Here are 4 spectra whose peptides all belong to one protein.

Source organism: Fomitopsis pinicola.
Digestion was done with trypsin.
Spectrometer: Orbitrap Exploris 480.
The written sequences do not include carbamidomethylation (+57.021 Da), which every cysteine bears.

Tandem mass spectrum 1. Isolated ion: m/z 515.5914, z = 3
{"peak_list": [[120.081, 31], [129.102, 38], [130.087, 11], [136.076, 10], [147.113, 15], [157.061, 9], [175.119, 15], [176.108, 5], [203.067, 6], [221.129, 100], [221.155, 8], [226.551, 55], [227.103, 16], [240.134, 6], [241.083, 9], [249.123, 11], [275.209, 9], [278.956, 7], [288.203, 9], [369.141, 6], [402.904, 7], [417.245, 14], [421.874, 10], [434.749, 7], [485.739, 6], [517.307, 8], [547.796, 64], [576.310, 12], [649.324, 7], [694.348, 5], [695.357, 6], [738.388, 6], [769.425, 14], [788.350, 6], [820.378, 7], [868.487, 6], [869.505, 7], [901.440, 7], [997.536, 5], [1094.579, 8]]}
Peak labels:
mz,ion
221.129,a(2)
547.796,y(9) 2+
129.102,y(1)-H2O
120.081,Imm-F
227.103,internal PE
147.113,y(1)
769.425,y(6)
130.087,y(1)-NH3
249.123,b(2)
275.209,y(2)
1094.579,y(9)
434.749,y(7) 2+
868.487,y(7)
203.067,internal SD
997.536,y(8)
ID: TFSDPEVHEVEKK
Posterior probability: 99%
Close rivals: none in contention

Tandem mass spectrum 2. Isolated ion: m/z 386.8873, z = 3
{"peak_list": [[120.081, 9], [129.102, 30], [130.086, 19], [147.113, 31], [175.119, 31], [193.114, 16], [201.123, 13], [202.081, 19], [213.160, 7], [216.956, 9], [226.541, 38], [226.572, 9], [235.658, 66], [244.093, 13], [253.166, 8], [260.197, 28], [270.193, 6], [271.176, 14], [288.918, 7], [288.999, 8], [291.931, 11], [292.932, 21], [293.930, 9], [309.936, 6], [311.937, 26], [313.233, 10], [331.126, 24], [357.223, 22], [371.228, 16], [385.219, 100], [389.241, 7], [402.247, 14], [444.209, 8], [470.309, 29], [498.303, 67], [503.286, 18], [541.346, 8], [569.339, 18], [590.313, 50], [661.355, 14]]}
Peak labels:
mz,ion
385.219,b(3)
498.303,b(4)
590.313,y(5)
147.113,y(1)
129.102,y(1)-H2O
470.309,a(4)
260.197,y(2)
331.126,internal SNE
357.223,a(3)
202.081,internal SN
130.086,y(1)-NH3
503.286,y(4)
569.339,b(5)
371.228,y(3)-H2O
193.114,b(3) 2+
661.355,y(6)
244.093,internal NE
444.209,internal SNEL
253.166,b(2)-NH3
541.346,a(5)
389.241,y(3)
270.193,b(2)
ID: LRDIASNELK
Posterior probability: 99%
Close rivals: none in contention

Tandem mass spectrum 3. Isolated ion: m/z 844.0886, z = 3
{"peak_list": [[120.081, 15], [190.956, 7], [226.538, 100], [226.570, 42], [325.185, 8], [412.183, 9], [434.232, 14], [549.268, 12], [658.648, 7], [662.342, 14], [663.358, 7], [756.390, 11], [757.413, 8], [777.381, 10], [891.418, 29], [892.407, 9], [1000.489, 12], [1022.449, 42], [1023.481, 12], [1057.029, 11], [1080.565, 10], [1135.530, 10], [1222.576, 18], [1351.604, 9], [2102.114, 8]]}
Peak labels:
mz,ion
1022.449,y(9)
891.418,y(8)
1222.576,y(11)
662.342,y(6)
434.232,y(4)
1023.481,y(19) 2+
549.268,y(5)
756.390,b(8)
1080.565,b(11)
1135.530,y(10)
777.381,y(7)
1351.604,y(12)
325.185,internal PLN
ID: VLSANAEAPLNVESIMNDIDATSR
Posterior probability: 99%
Close rivals: none in contention

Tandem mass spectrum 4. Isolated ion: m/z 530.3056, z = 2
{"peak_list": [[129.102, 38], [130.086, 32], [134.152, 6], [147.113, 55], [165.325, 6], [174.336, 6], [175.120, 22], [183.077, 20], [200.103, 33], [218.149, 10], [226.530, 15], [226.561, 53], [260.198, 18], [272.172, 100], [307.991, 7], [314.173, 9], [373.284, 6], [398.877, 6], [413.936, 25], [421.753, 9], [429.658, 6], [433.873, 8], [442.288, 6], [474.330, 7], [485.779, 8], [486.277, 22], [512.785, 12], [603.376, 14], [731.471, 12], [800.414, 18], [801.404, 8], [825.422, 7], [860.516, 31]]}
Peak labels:
mz,ion
147.113,y(1)
129.102,y(1)-H2O
200.103,b(2)
130.086,y(1)-NH3
860.516,y(7)
486.277,y(8)-NH3 2+
183.077,b(2)-NH3
800.414,b(7)
260.198,y(2)
603.376,y(5)
731.471,y(6)
421.753,y(7)-H2O 2+
485.779,y(8)-H2O 2+
474.330,y(4)
373.284,y(3)
ID: AQEKETLLK
Posterior probability: 99%
Close rivals: none in contention

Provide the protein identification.
Heat shock protein 70 (FOMPIDRAFT_1025113, S8DVH0, Fomitopsis schrenkii).

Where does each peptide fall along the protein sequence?
TFSDPEVHEVEKK (74-86), LRDIASNELK (125-134), VLSANAEAPLNVESIMNDIDATSR (275-298), AQEKETLLK (593-601).

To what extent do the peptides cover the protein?
That is 56 of 782 residues, so 7%.